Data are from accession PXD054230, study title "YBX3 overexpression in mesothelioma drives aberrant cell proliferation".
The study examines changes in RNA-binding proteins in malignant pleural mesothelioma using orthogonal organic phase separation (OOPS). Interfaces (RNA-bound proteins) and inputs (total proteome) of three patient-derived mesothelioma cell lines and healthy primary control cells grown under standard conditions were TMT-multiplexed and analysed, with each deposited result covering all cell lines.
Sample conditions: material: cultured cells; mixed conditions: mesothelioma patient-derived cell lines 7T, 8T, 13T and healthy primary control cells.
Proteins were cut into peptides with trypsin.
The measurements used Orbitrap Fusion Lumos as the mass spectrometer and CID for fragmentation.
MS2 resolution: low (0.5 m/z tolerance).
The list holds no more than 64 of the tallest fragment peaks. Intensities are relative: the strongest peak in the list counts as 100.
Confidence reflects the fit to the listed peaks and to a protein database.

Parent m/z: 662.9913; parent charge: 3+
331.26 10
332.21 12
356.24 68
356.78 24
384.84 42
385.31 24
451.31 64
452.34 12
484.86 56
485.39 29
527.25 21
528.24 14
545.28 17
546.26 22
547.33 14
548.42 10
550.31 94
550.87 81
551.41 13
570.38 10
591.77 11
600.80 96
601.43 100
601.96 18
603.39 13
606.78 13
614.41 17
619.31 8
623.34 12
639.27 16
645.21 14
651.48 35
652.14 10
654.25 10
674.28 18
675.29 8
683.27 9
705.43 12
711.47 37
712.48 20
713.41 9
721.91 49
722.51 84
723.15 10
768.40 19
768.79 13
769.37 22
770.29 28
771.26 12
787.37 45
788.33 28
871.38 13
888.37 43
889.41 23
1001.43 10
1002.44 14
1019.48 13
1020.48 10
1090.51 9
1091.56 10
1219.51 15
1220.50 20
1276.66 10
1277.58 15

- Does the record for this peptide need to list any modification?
  Yes, the following: a TMTpro tag on K15.

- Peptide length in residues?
  It has 15 residues.

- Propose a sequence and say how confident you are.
  DENSVELTMAEGPYK[TMTpro] - confident, 99%

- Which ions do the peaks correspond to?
  y3 2+ = 356.24, y4 2+ = 384.84, y1 = 451.31, y1 13C = 452.34, y6 2+ = 484.86, b5-H2O = 527.25, b5 = 545.28, y7 2+ = 550.31, y8 2+ = 600.80, y2 = 614.41, b6 = 674.28, b6 13C = 675.29, y3 = 711.47, y3 13C = 712.48, y10 2+ = 721.91, y4 = 768.40, b14 2+ = 768.79, b7 = 787.37, b7 13C = 788.33, b8 = 888.37, b8 13C = 889.41, b9-H2O = 1001.43, b9 = 1019.48, b9 13C = 1020.48, b10 = 1090.51, b11 = 1219.51, b12 = 1276.66

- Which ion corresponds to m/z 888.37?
  m/z 888.37 corresponds to b8, i.e. the first 8 residues (DENSVELT), charge 1+.

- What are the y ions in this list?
  y1, y2, y3, y4, y6, y7, y8 and y10.

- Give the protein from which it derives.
  Neutral alpha-glucosidase AB (GANAB, Q14697), residues 134 to 148.

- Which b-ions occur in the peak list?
  b5, b6, b7, b8, b9, b10, b11, b12 and b14.